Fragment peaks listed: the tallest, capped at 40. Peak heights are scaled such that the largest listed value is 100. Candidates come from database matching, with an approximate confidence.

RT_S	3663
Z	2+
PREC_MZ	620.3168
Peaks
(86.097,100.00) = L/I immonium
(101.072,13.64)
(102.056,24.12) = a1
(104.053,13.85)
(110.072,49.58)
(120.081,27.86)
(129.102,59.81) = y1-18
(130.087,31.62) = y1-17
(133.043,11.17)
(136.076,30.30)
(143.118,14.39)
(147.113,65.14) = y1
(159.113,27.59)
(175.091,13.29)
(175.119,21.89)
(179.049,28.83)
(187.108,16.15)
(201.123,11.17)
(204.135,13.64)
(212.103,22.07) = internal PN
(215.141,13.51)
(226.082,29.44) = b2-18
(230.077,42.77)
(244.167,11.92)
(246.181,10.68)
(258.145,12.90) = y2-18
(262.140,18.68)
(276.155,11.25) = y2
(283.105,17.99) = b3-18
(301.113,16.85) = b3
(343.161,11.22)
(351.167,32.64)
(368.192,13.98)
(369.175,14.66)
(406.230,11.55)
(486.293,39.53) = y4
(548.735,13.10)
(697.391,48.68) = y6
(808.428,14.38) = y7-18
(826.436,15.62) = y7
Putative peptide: ENGLEPNPIEK
Match confidence: 0.99
Formula: C53H86N14O20 | Calculated monoisotopic mass: 1238.6143 Da | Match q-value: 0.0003 | Taxon: Caenorhabditis elegans | Residues the ladder does not order: E1-G3, P6-N7, P8-I9

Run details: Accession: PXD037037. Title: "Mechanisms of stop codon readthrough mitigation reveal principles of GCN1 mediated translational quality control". The study covers Caenorhabditis elegans and Homo sapiens. Digest: trypsin. Measured on Q Exactive HF (HCD).